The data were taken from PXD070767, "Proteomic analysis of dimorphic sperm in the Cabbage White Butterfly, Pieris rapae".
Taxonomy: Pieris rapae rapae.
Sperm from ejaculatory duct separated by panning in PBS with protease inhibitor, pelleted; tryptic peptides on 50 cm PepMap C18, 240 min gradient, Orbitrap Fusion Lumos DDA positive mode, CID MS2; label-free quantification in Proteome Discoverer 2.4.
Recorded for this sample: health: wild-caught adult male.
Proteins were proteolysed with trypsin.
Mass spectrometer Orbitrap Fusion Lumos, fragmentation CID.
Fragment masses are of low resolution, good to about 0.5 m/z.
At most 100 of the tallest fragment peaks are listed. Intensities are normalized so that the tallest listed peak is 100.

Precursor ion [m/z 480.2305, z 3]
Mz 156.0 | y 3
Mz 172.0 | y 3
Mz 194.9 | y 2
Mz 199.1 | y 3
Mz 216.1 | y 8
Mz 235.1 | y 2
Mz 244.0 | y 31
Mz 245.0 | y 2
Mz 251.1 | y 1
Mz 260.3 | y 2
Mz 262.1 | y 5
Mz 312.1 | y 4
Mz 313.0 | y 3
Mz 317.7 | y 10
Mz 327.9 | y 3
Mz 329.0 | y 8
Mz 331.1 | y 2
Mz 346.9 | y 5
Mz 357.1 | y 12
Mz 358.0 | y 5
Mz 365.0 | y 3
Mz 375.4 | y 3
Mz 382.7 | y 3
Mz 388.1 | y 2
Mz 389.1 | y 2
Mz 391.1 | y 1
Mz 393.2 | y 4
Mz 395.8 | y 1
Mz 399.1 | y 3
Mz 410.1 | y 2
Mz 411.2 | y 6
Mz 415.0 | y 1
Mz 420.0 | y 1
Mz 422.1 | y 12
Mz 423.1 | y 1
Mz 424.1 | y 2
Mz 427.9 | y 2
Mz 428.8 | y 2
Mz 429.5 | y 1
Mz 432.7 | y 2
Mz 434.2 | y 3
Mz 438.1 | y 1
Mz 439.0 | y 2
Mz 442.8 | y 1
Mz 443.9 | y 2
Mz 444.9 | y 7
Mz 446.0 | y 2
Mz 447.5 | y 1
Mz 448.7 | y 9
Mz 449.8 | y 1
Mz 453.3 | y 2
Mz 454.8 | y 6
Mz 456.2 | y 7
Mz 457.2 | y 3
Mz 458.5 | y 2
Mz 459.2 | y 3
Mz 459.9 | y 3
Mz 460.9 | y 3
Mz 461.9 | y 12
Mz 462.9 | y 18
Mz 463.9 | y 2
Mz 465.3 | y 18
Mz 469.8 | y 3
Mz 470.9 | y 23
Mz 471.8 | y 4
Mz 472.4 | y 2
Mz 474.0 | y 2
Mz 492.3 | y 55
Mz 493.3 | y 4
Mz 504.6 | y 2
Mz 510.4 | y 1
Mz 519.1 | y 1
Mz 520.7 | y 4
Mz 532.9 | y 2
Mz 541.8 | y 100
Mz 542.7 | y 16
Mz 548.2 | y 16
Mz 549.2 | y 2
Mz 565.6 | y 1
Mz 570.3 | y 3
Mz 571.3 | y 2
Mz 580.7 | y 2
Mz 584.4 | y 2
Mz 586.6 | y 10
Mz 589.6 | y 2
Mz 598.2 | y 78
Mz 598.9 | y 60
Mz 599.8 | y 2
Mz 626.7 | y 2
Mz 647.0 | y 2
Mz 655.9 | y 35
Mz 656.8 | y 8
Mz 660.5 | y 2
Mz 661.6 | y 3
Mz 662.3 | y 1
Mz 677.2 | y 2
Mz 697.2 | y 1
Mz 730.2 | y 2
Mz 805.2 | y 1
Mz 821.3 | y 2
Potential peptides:
1. [Carbamidomethyl]-ADIVSFDDKESR 80%
Measured neutral mass: 1437.670 Da
Ions assigned:
216.1,a2
244.0,b2
262.1,y2
317.7,y5++
357.1,b3
375.4,y6++
448.7,y7++
456.2,b4
457.2,b4 iso1
492.3,y8++
541.8,y9++
598.2,y10++
655.9,y11++